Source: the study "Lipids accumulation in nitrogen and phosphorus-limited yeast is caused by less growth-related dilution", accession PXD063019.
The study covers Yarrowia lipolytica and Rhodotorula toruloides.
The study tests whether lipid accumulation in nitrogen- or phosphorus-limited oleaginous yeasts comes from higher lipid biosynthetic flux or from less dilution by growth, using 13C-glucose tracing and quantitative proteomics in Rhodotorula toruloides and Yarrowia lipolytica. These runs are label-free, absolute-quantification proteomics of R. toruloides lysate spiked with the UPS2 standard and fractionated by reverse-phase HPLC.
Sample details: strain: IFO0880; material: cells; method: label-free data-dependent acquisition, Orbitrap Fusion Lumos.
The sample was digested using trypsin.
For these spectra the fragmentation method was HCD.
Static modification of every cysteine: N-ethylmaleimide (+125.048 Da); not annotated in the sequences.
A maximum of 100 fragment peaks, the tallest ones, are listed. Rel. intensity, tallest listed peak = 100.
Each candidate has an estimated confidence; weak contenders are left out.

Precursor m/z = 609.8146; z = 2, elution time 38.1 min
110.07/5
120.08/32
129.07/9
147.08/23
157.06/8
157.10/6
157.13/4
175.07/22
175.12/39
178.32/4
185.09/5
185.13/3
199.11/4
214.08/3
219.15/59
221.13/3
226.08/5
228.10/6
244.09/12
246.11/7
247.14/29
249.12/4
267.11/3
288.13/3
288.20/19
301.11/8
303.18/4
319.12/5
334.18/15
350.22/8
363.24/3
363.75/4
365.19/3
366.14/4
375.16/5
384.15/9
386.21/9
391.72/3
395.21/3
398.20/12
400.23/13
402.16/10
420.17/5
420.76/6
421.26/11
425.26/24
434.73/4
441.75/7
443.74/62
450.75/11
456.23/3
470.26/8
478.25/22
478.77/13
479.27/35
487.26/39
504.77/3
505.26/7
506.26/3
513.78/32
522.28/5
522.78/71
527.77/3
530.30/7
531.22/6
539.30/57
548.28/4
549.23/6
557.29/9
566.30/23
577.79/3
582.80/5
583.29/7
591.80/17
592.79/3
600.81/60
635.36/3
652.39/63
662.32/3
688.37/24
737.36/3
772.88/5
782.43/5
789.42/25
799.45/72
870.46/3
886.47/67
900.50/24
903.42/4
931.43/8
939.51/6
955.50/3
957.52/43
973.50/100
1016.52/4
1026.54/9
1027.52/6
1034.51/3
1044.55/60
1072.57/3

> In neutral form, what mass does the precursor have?
1217.615 Da. Working: subtract the proton mass 1.00728 from the m/z, then multiply by 2.

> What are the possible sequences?
SSSGTFLNHIR
Confidence: very high, 99%

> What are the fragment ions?
175.12 -> y1 +R, 288.20 -> y2 +I, 425.26 -> y3 +H, 539.30 -> y4 +N, 652.39 -> y5 +L, 799.45 -> y6 +F, 400.23 -> y6(2+), 900.50 -> y7 +T, 450.75 -> y7(2+), 957.52 -> y8 +G, 479.27 -> y8(2+), 1044.55 -> y9 +S, 522.78 -> y9(2+), 566.30 -> y10(2+) +S, 175.07 -> b2 +SS, 319.12 -> b4 +SG, 420.17 -> b5 +T, 931.43 -> b9, 522.28 -> y4-17, 635.36 -> y5-17, 782.43 -> y6-17, 391.72 -> y6-17(2+), 441.75 -> y7-18(2+), 939.51 -> y8-18, 470.26 -> y8-18(2+), 1026.54 -> y9-18, 1027.52 -> y9-17, 513.78 -> y9-18(2+), 557.29 -> y10-18(2+), 157.06 -> b2-18, 244.09 -> b3-18, 301.11 -> b4-18, 402.16 -> b5-18, 549.23 -> b6-18, 662.32 -> b7-18, 147.08 -> a2, 903.42 -> a9, 600.81 -> precursor-18(2+), 221.13 -> TF-28 internal, 228.10 -> SGT-18 internal, 246.11 -> SGT internal, 249.12 -> TF internal, 110.07 -> immonium H, 120.08 -> immonium F

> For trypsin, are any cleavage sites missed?
None were missed.

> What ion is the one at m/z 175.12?
mz=175.12; ion=y1; description=the last residue (R), charge 1+

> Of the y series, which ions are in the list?
y1, y2, y3, y4, y5, y6, y7, y8, y9 and y10.